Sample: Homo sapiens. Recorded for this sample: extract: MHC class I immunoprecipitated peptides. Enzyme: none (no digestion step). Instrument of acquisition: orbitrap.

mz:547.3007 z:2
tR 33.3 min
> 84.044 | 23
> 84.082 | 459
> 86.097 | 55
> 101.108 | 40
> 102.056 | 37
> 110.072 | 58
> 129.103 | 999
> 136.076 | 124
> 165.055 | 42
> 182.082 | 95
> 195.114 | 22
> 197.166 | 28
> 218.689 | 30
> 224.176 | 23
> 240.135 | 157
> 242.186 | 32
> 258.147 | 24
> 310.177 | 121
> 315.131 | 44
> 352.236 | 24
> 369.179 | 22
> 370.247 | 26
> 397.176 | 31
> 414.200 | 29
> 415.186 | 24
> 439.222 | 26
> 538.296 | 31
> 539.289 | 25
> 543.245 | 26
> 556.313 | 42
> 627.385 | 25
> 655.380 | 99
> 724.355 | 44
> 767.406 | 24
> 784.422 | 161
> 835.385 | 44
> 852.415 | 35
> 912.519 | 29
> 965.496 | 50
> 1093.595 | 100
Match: KLQGEVEKY
Match confidence: 0.99
Close rivals: none in contention
Modified residues: none; Precursor mass error: +4.9 ppm; Intensity explained: 57%; Protein: Prefoldin subunit 6 (PFDN6, O15212); Location: 8-16; Organism: Homo sapiens; Neutral mass: 1092.587 Da
Fragment ions: E-H2O immonium (84.044) | K-NH3 immonium (84.082) | L/I immonium (86.097) | a(1) (101.108) | E immonium (102.056) | Y immonium (136.076) | y(1) (182.082) | b(2)-H2O (224.176) | b(2) (242.186) | y(2) (310.177) | int(QGE) (315.131) | b(3)-H2O (352.236) | b(3) (370.247) | int(QGEV) (414.200) | int(GEVE) (415.186) | y(3) (439.222) | y(4) (538.296) | b(5)-NH3 (539.289) | b(5) (556.313) | a(6) (627.385) | b(6) (655.380) | y(6) (724.355) | b(7)-NH3 (767.406) | b(7) (784.422) | y(7)-NH3 (835.385) | y(7) (852.415) | b(8) (912.519) | y(8) (965.496) | p (1093.595)